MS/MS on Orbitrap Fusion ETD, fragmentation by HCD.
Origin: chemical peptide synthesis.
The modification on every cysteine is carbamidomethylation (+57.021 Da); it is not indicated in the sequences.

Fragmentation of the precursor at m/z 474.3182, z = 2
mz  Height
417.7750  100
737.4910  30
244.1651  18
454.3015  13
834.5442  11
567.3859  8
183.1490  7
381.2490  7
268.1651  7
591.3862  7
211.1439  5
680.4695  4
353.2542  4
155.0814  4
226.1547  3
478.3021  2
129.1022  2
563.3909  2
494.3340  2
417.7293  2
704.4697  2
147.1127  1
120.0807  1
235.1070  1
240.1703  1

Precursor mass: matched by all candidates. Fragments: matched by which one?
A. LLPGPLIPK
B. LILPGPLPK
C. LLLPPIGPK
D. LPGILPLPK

LPGILPLPK, listed as D.

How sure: 0.99
Peak identities: 147.1127 -> y1, 244.1651 -> y2, 454.3015 -> y4, 567.3859 -> y5, 680.4695 -> y6, 737.4910 -> y7, 834.5442 -> y8, 417.7750 -> y8^2, 211.1439 -> b2, 268.1651 -> b3, 381.2490 -> b4, 494.3340 -> b5, 591.3862 -> b6, 704.4697 -> b7, 129.1022 -> y1-H2O, 226.1547 -> y2-H2O, 183.1490 -> a2, 240.1703 -> a3, 353.2542 -> a4, 563.3909 -> a6, 155.0814 -> int PG, 478.3021 -> int PGILP